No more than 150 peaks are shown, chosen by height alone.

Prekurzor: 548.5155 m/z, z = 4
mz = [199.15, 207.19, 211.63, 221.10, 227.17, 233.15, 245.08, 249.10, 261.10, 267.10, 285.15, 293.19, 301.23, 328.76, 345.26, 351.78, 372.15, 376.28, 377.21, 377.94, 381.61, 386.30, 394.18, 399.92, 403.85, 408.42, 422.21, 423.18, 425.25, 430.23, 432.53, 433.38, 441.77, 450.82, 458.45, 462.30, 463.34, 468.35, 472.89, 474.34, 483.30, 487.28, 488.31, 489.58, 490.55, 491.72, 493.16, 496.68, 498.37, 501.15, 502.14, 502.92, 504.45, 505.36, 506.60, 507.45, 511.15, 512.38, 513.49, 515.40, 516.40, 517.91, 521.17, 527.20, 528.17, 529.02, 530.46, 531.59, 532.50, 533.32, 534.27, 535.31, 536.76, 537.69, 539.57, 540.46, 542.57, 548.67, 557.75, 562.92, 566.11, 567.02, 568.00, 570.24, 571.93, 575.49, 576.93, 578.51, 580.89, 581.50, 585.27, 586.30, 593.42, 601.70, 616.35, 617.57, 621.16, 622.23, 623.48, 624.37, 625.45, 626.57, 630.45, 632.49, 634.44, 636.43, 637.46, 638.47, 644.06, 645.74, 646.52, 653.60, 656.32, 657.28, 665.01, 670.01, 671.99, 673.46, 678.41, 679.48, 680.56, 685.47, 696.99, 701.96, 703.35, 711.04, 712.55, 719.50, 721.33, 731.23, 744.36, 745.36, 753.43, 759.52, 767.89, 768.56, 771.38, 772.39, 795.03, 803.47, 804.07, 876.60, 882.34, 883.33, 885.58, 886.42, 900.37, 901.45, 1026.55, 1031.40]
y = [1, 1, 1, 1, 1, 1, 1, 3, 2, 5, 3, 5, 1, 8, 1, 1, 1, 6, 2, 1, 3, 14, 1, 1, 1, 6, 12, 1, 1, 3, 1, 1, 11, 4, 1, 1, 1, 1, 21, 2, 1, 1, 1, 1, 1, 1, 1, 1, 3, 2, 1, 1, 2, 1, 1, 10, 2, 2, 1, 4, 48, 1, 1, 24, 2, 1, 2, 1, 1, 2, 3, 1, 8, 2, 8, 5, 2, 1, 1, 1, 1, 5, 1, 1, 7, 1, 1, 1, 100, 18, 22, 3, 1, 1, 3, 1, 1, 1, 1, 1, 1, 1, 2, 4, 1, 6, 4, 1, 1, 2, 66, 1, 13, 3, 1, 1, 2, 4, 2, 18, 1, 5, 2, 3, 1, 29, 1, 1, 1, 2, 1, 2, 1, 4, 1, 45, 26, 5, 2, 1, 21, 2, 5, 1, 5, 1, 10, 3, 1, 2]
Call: (tmt)-DK(tmt)LESEMEDAYHEH, confident, 99%
Monoisotopic mass: 2190.0305 Da
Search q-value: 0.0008
From protein: Splicing factor, proline- and glutamine-rich (SFPQ, P23246)
Residues: 517-530
Organism: Homo sapiens
Observed mass: 2190.033 Da
Peptide ends: one end was not made by the enzyme
Residues whose order the peaks leave open: D1-L3, S5-M7
Identified fragments:
| m/z | ion |
|---|---|
| 580.89 | y9²⁺ or b6²⁺ |
| 646.52 | b7²⁺ |
| 516.40 | y8²⁺ or b5²⁺ |
| 768.56 | b9²⁺ |
| 711.04 | b8²⁺ |
| 771.38 | y6 |
| 585.27 | y4 |
| 804.07 | b10²⁺ |
| 472.89 | b4²⁺ |
| 679.48 | b13³⁺ |
| 386.30 | y6²⁺ |
| 656.32 | y5 |
| 422.21 | y3 |
| 441.77 | y7-H2O²⁺ |
| 900.37 | y7 |
| 507.45 | y8-H2O²⁺ or b5-H2O²⁺ |
| 328.76 | y5²⁺ |
| 408.42 | b3²⁺ |
| 885.58 | b11²⁺ |
| 267.10 | y2-H2O |
| 685.47 | b2-NH3 |
| 772.39 | y6 isotope |
| 293.19 | y4²⁺ |
| 882.34 | y7-H2O |
| 450.82 | y7²⁺ |
| 285.15 | y2 |
| 586.30 | y4 isotope |
| 657.28 | y5 isotope |
| 901.45 | y7 isotope |
| 883.33 | y7-H2O isotope |
| 423.18 | y3 isotope |

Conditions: The biological material was derived from Homo sapiens. Sample conditions: run type: fraction series; strain: Jurkat; material: cells; health: T-cell acute lymphoblastic leukemia cell line; time: 4 hours; tmt channels: vehicle (DMSO) x3, ALV1 1 µM, ALV2 1 µM; fraction: 23. The protease here was trypsin. The mass spectrometer used was Orbitrap Fusion Lumos, with CID as the fragmentation method. MS2 resolution: low (0.5 m/z tolerance).